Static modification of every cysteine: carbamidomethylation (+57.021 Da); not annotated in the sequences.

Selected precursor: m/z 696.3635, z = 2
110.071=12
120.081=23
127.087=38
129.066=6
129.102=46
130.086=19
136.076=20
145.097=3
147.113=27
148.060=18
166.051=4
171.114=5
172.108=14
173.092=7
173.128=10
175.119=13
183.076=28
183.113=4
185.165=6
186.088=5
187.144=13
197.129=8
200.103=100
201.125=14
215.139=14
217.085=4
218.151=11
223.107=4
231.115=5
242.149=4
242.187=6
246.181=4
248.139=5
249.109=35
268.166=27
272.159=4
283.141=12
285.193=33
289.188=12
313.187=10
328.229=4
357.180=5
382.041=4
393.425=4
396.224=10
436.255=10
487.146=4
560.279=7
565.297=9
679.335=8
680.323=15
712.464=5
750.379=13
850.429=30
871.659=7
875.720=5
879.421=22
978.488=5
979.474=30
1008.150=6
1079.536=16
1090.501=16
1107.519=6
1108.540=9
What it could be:
#1 AQLTVEAGQFEAK, firm, 99%
Formula: C61H98N16O21
Precursor mass error: +2.3 ppm
Explained intensity: 51%
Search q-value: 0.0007
Protein: DNA topoisomerase 1 (topA, P34185)
Protein's organism: Synechococcus elongatus
Neutral mass: 1390.712 Da
Interpreted peaks:
147.113: y1
218.151: y2
679.335: y6
750.379: y7
879.421: y8
978.488: y9
1079.536: y10
200.103: b2
313.187: b3
129.102: y1-H2O
130.086: y1-NH3
201.125: y2-NH3
183.076: b2-NH3
396.224: b4-H2O
172.108: a2
285.193: a3
129.066: int(AG)
186.088: int(GQ)
187.144: int(LT-CO)
197.129: int(LT-H2O)
215.139: int(LT)
242.149: int(QL)
120.081: F immonium

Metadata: This one is from Synechococcus elongatus PCC 7942 = FACHB-805. The sample: strain: PCC 7942; material: cells; genotype: sucrose export strain (CscB-SPS); extract: streptavidin-enriched biotinylated proteins; comparison: ManS-APEX2 bait versus parent strain without fusion. The protein sample was treated with trypsin for digestion. Acquisition instrument: Q Exactive. Where isotope peaks gave a fragment's charge, it was converted to its singly charged m/z.